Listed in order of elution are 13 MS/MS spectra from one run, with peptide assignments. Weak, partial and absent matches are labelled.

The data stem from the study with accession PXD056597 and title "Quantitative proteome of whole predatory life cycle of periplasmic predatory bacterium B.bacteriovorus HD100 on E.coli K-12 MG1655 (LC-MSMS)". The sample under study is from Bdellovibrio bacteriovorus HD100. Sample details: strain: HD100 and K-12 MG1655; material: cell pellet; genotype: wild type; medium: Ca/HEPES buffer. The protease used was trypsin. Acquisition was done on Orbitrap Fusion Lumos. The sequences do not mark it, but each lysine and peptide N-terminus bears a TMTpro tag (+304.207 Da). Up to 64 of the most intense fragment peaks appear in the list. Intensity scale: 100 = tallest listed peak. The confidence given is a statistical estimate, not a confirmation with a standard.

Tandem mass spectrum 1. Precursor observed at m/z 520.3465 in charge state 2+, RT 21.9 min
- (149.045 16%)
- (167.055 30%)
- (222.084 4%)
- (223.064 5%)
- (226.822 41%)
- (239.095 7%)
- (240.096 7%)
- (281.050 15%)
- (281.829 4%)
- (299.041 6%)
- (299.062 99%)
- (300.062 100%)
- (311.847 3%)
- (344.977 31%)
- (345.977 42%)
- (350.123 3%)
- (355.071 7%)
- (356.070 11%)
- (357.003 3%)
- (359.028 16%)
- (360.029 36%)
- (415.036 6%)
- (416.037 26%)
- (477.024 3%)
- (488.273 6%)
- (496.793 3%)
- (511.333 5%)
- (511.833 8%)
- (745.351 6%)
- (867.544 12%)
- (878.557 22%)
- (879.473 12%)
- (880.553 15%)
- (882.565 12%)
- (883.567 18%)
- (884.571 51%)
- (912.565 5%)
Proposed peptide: no peptide assigned
Neutral mass: 1038.678 Da

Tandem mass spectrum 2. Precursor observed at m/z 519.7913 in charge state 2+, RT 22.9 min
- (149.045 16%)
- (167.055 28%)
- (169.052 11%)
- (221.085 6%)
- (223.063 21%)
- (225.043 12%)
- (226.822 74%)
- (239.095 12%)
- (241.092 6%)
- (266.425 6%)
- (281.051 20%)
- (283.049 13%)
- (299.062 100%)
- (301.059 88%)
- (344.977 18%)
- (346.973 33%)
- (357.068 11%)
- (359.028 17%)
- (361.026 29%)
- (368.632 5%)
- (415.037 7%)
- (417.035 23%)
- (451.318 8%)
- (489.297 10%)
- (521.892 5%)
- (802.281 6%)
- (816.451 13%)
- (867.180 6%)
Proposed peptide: no confident match
Neutral mass: 1037.568 Da

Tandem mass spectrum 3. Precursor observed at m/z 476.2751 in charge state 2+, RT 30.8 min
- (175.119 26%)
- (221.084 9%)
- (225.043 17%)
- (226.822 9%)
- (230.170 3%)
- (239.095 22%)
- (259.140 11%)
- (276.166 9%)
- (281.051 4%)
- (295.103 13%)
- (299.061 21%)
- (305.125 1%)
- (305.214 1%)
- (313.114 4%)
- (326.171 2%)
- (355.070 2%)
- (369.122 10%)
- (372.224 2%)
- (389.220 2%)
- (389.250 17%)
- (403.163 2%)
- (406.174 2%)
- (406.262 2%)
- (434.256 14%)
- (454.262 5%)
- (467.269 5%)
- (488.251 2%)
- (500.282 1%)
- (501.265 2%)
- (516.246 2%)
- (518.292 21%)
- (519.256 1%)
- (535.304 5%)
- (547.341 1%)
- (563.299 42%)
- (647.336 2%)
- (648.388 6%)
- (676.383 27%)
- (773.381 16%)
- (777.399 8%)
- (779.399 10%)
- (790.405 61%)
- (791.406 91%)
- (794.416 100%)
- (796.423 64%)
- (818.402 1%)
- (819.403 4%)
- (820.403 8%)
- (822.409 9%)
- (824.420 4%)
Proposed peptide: unknown
Neutral mass: 950.536 Da

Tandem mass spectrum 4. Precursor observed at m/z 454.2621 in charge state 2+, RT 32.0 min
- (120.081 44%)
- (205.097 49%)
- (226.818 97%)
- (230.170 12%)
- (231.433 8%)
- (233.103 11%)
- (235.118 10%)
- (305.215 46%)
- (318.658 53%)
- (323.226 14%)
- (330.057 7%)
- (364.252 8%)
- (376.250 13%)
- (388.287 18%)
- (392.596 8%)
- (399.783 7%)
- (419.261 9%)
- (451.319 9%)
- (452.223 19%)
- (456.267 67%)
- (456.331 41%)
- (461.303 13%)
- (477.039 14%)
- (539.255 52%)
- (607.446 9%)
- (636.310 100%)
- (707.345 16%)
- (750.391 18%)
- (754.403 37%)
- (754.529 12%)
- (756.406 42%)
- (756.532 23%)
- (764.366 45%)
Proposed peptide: no peptide assigned
Neutral mass: 906.510 Da

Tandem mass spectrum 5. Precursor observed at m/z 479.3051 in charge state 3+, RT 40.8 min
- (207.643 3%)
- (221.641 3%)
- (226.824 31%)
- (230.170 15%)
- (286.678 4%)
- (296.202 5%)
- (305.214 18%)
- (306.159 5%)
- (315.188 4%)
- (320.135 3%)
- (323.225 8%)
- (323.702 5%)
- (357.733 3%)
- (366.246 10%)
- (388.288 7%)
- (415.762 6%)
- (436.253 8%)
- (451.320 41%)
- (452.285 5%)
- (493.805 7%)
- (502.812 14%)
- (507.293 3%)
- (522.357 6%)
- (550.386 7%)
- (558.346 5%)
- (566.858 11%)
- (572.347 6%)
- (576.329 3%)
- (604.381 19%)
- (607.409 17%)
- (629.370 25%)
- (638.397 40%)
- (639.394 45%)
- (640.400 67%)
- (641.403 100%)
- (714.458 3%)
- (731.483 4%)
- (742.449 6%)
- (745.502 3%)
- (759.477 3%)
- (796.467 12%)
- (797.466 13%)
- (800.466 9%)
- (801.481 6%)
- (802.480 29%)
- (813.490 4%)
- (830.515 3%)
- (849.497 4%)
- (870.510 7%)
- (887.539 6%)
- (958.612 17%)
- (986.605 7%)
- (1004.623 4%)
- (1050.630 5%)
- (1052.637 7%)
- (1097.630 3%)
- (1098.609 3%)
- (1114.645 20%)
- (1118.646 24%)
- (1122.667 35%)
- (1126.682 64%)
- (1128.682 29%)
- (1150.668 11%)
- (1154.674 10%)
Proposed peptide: no reliable match
Neutral mass: 1434.893 Da

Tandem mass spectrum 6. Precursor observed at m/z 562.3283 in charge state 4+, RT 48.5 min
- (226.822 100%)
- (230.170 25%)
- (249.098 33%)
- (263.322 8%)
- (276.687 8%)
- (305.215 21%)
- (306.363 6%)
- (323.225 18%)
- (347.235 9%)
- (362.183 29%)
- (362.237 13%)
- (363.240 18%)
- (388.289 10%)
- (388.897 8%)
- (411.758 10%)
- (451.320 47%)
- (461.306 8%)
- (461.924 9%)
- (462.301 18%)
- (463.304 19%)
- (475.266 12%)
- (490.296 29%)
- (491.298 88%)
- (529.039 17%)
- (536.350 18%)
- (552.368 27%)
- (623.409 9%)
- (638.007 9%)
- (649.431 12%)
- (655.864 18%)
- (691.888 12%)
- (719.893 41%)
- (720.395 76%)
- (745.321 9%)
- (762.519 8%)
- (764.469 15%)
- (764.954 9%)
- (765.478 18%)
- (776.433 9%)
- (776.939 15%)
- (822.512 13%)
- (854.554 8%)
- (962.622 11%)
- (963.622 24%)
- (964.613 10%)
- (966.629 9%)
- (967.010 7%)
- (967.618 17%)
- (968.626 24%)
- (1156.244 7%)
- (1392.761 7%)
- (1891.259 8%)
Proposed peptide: unknown
Neutral mass: 2245.284 Da

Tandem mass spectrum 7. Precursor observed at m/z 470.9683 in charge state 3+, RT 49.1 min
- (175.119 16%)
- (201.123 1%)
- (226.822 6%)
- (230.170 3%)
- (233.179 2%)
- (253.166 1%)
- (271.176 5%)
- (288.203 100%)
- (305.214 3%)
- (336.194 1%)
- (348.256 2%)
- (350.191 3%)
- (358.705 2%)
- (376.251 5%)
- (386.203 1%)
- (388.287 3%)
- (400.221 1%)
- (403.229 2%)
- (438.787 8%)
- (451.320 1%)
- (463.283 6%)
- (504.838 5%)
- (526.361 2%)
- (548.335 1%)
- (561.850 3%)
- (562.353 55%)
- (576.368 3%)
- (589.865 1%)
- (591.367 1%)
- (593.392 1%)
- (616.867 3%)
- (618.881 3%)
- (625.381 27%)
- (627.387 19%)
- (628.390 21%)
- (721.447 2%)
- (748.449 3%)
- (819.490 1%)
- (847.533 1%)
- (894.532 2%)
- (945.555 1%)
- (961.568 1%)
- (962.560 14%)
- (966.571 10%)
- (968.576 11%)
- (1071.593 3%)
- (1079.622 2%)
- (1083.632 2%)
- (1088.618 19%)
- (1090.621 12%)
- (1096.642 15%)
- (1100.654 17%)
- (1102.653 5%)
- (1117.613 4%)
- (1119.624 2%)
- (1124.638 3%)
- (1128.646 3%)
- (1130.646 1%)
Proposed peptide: ASLKDIR
Chance of being right: 90%
PTMs: only the fixed ones; Calculated monoisotopic mass: 1409.8851 Da; Bonds covered: 6 of 6; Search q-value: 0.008; Species: Bdellovibrio bacteriovorus; Neutral mass: 1409.883 Da; Order taken from the database: none
Labelled peaks: 175.12 y1; 201.12 internal-SL; 271.18 y2-NH3; 288.20 y2; 305.21 intact tag; 348.26 a1; 376.25 b1; 386.20 y3-NH3; 403.23 y3; 463.28 b2; 504.84 b4++; 548.34 internal-KD; 562.35 b5++; 576.37 b3; 748.45 internal-SLKD

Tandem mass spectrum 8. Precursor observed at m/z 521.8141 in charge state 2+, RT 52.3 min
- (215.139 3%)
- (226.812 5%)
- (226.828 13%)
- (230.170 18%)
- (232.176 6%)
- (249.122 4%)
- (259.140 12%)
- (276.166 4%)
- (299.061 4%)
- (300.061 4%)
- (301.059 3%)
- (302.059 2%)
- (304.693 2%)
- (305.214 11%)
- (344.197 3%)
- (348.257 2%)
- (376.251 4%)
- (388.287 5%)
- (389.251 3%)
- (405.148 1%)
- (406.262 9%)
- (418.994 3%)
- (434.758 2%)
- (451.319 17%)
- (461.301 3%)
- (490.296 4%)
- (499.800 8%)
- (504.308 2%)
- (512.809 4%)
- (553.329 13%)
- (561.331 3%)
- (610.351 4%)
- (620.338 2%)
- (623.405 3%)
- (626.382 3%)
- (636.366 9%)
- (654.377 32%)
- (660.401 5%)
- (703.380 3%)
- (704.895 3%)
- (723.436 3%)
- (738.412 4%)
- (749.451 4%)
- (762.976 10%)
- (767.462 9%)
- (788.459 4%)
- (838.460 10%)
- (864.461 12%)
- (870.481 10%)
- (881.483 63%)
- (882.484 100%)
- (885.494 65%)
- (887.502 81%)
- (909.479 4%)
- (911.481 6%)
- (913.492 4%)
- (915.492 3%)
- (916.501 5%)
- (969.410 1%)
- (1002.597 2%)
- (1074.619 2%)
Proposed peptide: none found
Neutral mass: 1041.614 Da

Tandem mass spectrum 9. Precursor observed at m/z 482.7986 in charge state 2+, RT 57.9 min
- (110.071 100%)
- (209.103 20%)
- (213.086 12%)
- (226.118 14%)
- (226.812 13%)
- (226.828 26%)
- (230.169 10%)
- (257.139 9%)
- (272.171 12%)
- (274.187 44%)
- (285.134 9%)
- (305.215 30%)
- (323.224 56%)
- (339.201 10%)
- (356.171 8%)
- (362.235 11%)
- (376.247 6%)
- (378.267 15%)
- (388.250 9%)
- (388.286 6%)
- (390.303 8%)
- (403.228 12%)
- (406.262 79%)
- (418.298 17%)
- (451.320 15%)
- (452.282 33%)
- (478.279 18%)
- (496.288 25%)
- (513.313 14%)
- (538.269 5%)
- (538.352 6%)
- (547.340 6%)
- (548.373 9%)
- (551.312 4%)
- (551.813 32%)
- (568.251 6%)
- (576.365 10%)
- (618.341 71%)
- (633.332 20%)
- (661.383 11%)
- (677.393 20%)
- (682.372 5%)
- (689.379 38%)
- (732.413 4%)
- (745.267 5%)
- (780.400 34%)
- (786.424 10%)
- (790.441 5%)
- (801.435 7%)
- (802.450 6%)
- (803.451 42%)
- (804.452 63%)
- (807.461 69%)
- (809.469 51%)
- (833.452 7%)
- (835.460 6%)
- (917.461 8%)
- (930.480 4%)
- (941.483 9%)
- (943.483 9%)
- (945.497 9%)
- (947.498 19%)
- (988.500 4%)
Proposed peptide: unidentified
Neutral mass: 963.583 Da

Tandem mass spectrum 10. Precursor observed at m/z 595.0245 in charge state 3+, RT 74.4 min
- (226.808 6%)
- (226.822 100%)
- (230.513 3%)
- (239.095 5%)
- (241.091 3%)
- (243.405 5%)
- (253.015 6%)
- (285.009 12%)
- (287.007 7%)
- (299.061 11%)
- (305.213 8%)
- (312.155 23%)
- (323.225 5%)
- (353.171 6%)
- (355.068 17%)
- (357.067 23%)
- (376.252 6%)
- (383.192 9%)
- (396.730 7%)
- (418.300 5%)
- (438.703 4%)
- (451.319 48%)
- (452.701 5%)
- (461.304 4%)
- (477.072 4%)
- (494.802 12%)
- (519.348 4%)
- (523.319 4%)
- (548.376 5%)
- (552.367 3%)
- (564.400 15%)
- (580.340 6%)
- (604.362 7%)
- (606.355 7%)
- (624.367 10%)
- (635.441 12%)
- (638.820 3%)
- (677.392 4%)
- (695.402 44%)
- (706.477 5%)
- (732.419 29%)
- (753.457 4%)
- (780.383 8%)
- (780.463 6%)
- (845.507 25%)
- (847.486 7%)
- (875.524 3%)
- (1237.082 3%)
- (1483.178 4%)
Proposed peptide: AFTAPVDAAALK
Chance of being right: 99%
PTMs: only the fixed ones; Calculated monoisotopic mass: 1782.0537 Da; Bonds covered: 8 of 11; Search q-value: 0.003; Species: Bdellovibrio bacteriovorus; Neutral mass: 1782.052 Da; Order taken from the database: P5-A8
Labelled peaks: 305.21 intact tag; 312.16 internal-PVD; 376.25 b1; 383.19 internal-APVD; 451.32 y1; 523.32 b2; 564.40 y2; 606.36 b3-H2O; 624.37 b3; 635.44 y3; 677.39 b4-H2O; 695.40 b4; 706.48 y4

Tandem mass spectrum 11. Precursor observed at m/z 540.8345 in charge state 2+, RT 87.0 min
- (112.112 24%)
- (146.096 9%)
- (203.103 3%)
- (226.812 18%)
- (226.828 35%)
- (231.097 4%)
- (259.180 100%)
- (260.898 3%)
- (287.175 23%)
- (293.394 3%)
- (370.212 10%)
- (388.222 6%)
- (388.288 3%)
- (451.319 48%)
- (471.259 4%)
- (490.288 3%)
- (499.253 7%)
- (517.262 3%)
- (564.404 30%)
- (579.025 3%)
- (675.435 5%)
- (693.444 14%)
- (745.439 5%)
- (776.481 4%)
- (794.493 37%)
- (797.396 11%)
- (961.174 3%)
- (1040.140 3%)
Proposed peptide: none found
Neutral mass: 1079.654 Da

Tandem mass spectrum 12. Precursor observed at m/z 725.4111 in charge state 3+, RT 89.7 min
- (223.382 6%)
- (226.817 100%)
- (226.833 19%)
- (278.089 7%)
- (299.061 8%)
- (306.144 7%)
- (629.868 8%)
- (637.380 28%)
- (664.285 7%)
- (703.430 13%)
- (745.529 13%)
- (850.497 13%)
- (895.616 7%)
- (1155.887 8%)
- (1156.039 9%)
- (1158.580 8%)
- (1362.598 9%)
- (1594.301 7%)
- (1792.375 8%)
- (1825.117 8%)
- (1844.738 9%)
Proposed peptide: not identified
Neutral mass: 2173.211 Da

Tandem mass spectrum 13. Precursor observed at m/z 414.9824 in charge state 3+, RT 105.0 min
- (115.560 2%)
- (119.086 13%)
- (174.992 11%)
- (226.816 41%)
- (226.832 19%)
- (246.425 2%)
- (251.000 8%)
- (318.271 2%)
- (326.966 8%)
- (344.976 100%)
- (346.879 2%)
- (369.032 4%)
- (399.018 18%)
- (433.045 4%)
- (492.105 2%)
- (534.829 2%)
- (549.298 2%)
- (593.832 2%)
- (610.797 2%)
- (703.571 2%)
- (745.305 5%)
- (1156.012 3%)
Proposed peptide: unidentified
Neutral mass: 1241.925 Da